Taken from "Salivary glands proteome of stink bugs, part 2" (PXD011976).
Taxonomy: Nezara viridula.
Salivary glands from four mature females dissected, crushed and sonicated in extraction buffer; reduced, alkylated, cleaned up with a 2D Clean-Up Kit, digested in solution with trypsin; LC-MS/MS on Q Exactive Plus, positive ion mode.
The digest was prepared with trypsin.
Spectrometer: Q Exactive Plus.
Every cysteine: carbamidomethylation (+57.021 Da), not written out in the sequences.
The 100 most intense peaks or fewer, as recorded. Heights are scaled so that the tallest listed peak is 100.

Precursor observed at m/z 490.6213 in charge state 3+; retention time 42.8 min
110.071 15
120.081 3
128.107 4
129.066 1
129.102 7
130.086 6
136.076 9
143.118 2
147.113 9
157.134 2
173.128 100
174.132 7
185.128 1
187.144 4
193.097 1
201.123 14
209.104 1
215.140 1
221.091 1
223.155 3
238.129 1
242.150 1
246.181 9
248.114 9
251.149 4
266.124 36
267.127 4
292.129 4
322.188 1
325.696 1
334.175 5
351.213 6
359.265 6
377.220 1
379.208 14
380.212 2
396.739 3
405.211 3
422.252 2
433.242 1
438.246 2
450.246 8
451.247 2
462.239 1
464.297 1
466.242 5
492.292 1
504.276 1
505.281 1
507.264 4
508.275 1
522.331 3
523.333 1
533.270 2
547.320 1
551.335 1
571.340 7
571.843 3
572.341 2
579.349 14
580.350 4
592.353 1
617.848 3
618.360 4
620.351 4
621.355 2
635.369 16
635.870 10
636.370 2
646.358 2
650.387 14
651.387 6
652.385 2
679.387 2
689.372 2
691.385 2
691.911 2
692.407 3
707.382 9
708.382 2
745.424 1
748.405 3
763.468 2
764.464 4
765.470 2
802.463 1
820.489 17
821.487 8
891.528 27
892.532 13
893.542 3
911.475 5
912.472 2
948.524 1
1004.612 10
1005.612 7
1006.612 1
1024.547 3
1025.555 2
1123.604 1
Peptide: SLGAHIAGLAGYLVK
Assignment confidence: firm
Elemental formula: C68H112N18O18
Precursor error: +1.3 ppm
Share of listed intensity explained: 82%
Backbone bonds with an ion: 13 of 14
Peptide ends: one end was not made by the enzyme
Stretches of unproven order: G3-A4
Annotation: 110.07 = H immonium | 129.07 = GA internal | 129.10 = y1-H2O | 130.09 = y1-NH3 | 136.08 = Y immonium | 147.11 = y1 | 157.13 = IA-CO internal | 173.13 = a2 | 174.13 = a2 isotope | 185.13 = IA internal | 193.10 = GY-CO internal | 201.12 = b2 | 209.10 = AH internal | 221.09 = GY internal | 223.16 = HI-CO internal | 242.15 = LGA internal | 246.18 = y2 | 251.15 = HI internal | 266.12 = GAH internal | 267.13 = GAH internal isotope | 292.13 = AGY internal | 322.19 = AHI internal | 325.70 = y6++ | 334.18 = GYL internal | 359.27 = y3 | 379.21 = LGAH internal | 380.21 = LGAH internal isotope | 405.21 = LAGY internal | 433.24 = GYLV internal | 438.25 = a5 | 466.24 = b5 | 522.33 = y4 | 523.33 = y4 isotope | 571.34 = y11++ | 571.84 = y11++ isotope | 572.34 = y11++ 2nd isotope | 579.35 = y5 | 580.35 = y5 isotope | 635.37 = y13++ | 635.87 = y13++ isotope | 636.37 = y13++ 2nd isotope | 650.39 = y6 | 651.39 = y6 isotope | 652.39 = y6 2nd isotope | 679.39 = a8 | 689.37 = b8-H2O | 691.91 = y14++ | 692.41 = y14++ isotope | 707.38 = b8 | 708.38 = b8 isotope | 763.47 = y7 | 802.46 = b9-H2O | 820.49 = y8 | 821.49 = y8 isotope | 891.53 = y9 | 892.53 = y9 isotope | 893.54 = y9 2nd isotope | 948.52 = b11 | 1004.61 = y10 | 1005.61 = y10 isotope | 1006.61 = y10 2nd isotope